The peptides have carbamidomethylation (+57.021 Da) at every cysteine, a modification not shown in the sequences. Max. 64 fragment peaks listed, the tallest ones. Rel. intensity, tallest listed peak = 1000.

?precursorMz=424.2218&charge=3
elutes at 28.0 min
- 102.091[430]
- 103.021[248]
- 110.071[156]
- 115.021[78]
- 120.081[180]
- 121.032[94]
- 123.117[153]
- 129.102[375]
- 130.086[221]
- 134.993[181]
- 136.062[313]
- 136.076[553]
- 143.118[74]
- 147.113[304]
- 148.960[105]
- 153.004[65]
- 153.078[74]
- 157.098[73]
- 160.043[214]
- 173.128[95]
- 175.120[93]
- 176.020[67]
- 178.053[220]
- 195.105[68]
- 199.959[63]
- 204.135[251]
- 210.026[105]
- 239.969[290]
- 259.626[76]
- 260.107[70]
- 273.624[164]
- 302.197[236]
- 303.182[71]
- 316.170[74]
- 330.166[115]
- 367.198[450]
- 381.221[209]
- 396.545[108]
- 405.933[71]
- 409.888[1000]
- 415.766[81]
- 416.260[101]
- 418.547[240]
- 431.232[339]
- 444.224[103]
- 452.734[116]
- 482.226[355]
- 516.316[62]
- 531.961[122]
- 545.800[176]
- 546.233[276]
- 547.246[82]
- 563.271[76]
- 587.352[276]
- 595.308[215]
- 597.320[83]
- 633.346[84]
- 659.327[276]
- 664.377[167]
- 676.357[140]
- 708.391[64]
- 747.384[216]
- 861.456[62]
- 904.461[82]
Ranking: {"[Carbamyl]-HRPELIDYGK": 0.70}
Peak identities:
110.071 → immonium H
129.102 → y1-H2O
130.086 → y1-NH3
136.076 → immonium Y
147.113 → y1
153.078 → a1
204.135 → y2
273.624 → b4-NH3²⁺
330.166 → b5-NH3²⁺
367.198 → y3
418.547 → prec-NH3³⁺
444.224 → b7-NH3²⁺
452.734 → b7²⁺
482.226 → y4
545.800 → y9²⁺
563.271 → b4
595.308 → y5
659.327 → b5-NH3
676.357 → b5
708.391 → y6
904.461 → b7

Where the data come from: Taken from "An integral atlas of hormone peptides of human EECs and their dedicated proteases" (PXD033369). Sample from Homo sapiens. Human ileum-derived organoids with doxycycline-inducible NEUROG3 were differentiated into enteroendocrine cells to study prohormone processing. CRISPR-Cas9 knockouts of hormone-processing proteases (PCSK1, PCSK2, PCSK1/PCSK2, CPE, CPB1 and others) were compared with parental and wild-type sibling clones by peptidomics of intracellular lysates and stimulated secretomes, in technical triplicates. Recorded for this sample: genotype: CPE knockout. Proteins were proteolysed with trypsin. What were the spectra measured on? Orbitrap Exploris 480.